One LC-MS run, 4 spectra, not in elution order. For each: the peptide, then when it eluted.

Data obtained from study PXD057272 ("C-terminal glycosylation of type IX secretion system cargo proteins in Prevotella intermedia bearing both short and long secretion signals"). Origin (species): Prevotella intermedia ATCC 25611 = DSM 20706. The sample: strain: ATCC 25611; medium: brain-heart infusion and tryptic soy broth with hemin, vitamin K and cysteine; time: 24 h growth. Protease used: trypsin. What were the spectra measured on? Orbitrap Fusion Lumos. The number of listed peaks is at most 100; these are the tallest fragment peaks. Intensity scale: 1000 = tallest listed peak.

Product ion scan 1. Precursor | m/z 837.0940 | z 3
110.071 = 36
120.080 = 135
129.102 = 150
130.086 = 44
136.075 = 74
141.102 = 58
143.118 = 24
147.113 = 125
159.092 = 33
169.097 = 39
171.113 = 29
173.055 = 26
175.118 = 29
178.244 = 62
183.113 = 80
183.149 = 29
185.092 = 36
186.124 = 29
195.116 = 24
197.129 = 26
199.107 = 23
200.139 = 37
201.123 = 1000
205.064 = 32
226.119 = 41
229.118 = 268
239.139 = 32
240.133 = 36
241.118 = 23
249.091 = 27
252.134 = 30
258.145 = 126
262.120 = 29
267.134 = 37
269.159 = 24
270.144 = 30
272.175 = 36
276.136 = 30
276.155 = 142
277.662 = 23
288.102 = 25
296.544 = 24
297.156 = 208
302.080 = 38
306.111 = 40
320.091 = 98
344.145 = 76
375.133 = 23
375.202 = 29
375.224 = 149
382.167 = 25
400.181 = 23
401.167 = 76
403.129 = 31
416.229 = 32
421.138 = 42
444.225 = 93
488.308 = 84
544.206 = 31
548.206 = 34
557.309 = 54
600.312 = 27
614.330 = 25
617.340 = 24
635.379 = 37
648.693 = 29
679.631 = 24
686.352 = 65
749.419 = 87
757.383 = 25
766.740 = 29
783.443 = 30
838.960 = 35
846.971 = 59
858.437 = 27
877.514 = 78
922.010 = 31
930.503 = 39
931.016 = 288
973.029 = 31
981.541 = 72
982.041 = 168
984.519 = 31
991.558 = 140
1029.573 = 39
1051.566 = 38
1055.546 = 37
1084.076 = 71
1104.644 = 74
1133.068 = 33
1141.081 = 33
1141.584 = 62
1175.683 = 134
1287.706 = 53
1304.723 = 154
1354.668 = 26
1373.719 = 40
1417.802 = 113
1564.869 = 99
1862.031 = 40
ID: DLN(deam)GM(ox)TPAQFLEALNKNFIVEK
How sure: 99%
Fragment annotation:
201.123 → a2
931.016 → y16²⁺
229.118 → b2
297.156 → internal PAQ
982.041 → y17²⁺ M+1
1304.723 → y11
129.102 → y1-H2O
375.224 → y3
276.155 → y2
991.558 → y8
120.080 → imm(F)
1175.683 → y10
258.145 → y2-H2O
147.113 → y1
1417.802 → y12
1564.869 → y13
320.091 → internal N(deam)GM(ox)
444.225 → internal PAQF
749.419 → y6
488.308 → y4
877.514 → y7
401.167 → b4
344.145 → b3
1104.644 → y9
981.541 → y17²⁺
686.352 → internal PAQFLE
1141.584 → y20²⁺ M+1
846.971 → y14²⁺
141.102 → internal PA-CO
557.309 → internal PAQFL
1287.706 → y11-NH3
130.086 → y1-NH3
421.138 → internal N(deam)GM(ox)T
306.111 → internal GM(ox)T
169.097 → internal PA
635.379 → y5
548.206 → b5
1141.081 → y20²⁺
205.064 → internal GM(ox)
973.029 → y17-NH3²⁺
922.010 → y16-H2O²⁺
252.134 → internal TPA-H2O
276.136 → internal QF
270.144 → internal TPA
262.120 → internal NF
171.113 → internal TP-CO
375.202 → internal NFI
249.091 → internal M(ox)T
173.055 → internal N(deam)G
288.102 → internal GM(ox)T-H2O
199.107 → internal TP
Recorded at 56.5 min

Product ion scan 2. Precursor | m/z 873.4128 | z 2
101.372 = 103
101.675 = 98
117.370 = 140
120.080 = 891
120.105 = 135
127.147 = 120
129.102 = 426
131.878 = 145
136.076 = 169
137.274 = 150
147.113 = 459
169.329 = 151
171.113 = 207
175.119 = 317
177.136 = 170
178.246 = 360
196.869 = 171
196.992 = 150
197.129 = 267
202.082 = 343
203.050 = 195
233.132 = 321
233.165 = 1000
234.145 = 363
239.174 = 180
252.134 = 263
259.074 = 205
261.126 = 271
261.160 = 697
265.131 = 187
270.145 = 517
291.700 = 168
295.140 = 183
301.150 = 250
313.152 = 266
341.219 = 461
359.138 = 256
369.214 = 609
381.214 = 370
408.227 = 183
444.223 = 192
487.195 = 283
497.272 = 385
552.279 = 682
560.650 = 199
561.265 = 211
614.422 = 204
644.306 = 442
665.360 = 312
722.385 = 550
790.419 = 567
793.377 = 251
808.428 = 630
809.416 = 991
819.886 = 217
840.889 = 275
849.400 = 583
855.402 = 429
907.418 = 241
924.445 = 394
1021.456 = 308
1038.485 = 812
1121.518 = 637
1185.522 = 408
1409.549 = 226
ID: LFNSVM(ox)NN(deam)SGLGNFSK
How sure: 95%
Fragment annotation:
233.165 → a2
809.416 → y8
120.080 → imm(F)
1038.485 → y10
261.160 → b2
552.279 → y5
1121.518 → y11-CH4SO
722.385 → y7
147.113 → y1
129.102 → y1-H2O
1185.522 → y11
924.445 → y9
381.214 → y3
234.145 → y2
665.360 → y6
1021.456 → y10-NH3
301.150 → internal NSV
907.418 → y9-NH3
444.223 → b4-H2O
Recorded at 40.0 min

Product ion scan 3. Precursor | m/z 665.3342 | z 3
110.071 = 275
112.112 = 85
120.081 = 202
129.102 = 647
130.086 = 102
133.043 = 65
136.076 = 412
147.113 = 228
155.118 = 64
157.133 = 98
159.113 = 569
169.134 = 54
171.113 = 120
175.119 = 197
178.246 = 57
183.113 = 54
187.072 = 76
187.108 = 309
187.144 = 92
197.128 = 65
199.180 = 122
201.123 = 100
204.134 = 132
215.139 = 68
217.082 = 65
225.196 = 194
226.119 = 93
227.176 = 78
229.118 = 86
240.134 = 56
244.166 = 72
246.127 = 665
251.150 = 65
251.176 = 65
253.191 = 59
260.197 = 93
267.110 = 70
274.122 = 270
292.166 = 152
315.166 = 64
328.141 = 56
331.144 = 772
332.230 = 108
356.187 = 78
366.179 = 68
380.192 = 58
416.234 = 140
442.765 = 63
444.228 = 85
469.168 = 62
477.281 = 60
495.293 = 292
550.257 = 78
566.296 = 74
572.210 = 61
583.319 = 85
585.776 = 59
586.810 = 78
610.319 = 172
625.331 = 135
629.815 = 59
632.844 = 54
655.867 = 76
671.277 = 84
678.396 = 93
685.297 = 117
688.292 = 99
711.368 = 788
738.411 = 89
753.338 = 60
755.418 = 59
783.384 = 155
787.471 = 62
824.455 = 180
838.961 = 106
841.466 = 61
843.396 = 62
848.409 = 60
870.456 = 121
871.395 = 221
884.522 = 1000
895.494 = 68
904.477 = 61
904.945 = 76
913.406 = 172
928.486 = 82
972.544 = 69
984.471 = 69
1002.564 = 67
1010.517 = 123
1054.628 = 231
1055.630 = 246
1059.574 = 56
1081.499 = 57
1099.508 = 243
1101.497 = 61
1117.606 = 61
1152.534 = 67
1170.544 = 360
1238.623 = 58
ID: SVIEHW(kyn)DLDALTDYKGK
How sure: 90%
Fragment annotation:
711.368 → y6
129.102 → y1-H2O
159.113 → a2
136.076 → imm(Y)
1170.544 → b10
187.108 → b2
495.293 → y4
110.071 → imm(H)
1099.508 → b9
147.113 → y1
871.395 → b7
824.455 → y7
610.319 → y5
783.384 → y13²⁺
204.134 → y2
1010.517 → y9
332.230 → y3
130.086 → y1-NH3
356.187 → y6²⁺
550.257 → b9²⁺
566.296 → b5
984.471 → b8
895.494 → y8
1152.534 → b10-H2O
843.396 → a7
572.210 → internal EHW(kyn)D
477.281 → y4-H2O
585.776 → b10²⁺
1238.623 → y11
380.192 → internal IEH
1081.499 → b9-H2O
Recorded at 40.2 min

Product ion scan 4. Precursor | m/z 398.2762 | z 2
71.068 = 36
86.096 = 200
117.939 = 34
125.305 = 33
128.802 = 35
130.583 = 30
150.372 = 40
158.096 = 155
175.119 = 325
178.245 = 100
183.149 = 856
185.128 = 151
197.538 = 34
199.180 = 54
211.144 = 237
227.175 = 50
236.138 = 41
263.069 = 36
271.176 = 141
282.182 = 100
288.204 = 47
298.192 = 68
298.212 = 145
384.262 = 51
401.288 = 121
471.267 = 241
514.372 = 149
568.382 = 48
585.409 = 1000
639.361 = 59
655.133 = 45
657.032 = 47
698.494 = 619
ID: PLALIIR
How sure: 99%
Fragment annotation:
585.409 → y5
183.149 → a2
698.494 → y6
175.119 → y1
211.144 → b2
86.096 → imm(L/I)
185.128 → internal LA
514.372 → y4
298.212 → internal LAL
271.176 → y2-NH3
401.288 → y3
282.182 → b3
199.180 → internal LI-CO
384.262 → y3-NH3
227.175 → internal LI
568.382 → y5-NH3
288.204 → y2
Recorded at 39.0 min